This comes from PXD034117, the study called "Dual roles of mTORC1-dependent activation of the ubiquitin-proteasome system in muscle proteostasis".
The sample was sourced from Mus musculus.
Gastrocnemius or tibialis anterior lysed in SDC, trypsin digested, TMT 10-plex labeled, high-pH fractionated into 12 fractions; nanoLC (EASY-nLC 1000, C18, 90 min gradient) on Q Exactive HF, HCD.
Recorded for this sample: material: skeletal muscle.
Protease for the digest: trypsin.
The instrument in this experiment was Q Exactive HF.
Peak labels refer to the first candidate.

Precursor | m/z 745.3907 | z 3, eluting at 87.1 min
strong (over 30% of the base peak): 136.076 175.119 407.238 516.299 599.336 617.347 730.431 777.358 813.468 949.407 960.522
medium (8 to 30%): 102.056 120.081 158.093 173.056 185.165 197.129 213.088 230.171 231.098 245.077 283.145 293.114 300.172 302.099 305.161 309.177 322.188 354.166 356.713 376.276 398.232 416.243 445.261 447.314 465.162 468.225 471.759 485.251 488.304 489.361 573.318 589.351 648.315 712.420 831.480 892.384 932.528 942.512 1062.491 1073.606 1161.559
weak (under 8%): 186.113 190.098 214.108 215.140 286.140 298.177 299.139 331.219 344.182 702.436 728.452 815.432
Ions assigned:
175.12  y(1) +R
322.19  y(2) +F
485.25  y(3) +Y
648.32  y(4) +Y
777.36  y(5) +E
892.38  y(6) +N[Deamidated]
949.41  y(7) +G
1062.49  y(8) +I
1161.56  y(9) +V
331.22  b(1) +[TMT6plex]-T
445.26  b(2) +N
516.30  b(3) +A
617.35  b(4) +T
730.43  b(5) +I
831.48  b(6) +T
960.52  b(7) +E
1073.61  b(8) +L
158.09  y(1)-NH3
305.16  y(2)-NH3
468.23  y(3)-NH3
599.34  b(4)-H2O
712.42  b(5)-H2O
813.47  b(6)-H2O
942.51  b(7)-H2O
488.30  a(3)
589.35  a(4)
702.44  a(5)
932.53  a(7)
173.06  internal-GN[Deamidated]
197.13  internal-TI-H2O
213.09  internal-TE-H2O
215.14  internal-TI
231.10  internal-TE
245.08  internal-N[Deamidated]E
286.14  internal-IGN[Deamidated]
293.11  internal-EY
302.10  internal-GN[Deamidated]E
344.18  internal-ITE
465.16  internal-GN[Deamidated]EY
102.06  imm. E
120.08  imm. F
136.08  imm. Y
230.17  intact tag
Match: [TMT6plex]-TNATITELVIGN[Deamidated]EYYFR (prob. 99%)
Formula: C99[13C]4H157N22[15N]O32 | Calculated mass: 2233.1470 Da | Mass error: +1.5 ppm | Explained intensity: 80% | Protein: Myosin-binding protein C, slow-type (Mybpc1, A0A571BEN1) | Protein positions: 957-973